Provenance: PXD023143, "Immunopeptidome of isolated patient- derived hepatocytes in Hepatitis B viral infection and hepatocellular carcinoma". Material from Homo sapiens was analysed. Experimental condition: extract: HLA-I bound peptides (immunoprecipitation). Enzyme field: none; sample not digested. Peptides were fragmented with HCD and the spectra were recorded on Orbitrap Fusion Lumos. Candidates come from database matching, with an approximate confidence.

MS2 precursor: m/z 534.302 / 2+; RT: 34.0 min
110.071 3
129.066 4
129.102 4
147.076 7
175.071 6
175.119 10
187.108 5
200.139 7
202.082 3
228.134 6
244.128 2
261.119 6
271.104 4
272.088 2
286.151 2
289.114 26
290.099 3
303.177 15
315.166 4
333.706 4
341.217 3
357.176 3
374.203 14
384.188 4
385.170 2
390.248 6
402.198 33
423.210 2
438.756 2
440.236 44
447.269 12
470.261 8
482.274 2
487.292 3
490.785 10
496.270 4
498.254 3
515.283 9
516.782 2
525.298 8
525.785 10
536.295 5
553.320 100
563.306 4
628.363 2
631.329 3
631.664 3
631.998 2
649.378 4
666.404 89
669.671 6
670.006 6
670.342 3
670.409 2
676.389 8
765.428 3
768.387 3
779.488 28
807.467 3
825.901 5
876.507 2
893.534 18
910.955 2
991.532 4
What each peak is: 110.071: immonium H; 147.076: a2; 175.071: b2; 175.119: y1; 200.139: int NL-28; 202.082: int SN; 228.134: int NL; 261.119: a3; 271.104: b3-18; 272.088: b3-17; 286.151: y2-17; 289.114: b3; 303.177: y2; 315.166: int SNL; 333.706: y5^2; 341.217: int NLI; 374.203: a4; 384.188: b4-18; 385.170: b4-17; 390.248: y6^2; 402.198: b4; 423.210: y3-17; 438.756: y7-17^2; 440.236: y3; 447.269: y7^2; 482.274: y8-17^2; 490.785: y8^2; 498.254: b5-17; 515.283: b5; 525.298: precursor-18^2; 525.785: precursor-17^2; 536.295: y4-17; 553.320: y4; 628.363: b6; 649.378: y5-17; 666.404: y5; 765.428: b7; 779.488: y6; 876.507: y7-17; 893.534: y7
Proposed peptide: SSNLIIHQR
Probability: 65%
Competing matches: SSNLILHQR 15%; SSNLLLHQR 15%
I/L variants: identical fragment masses.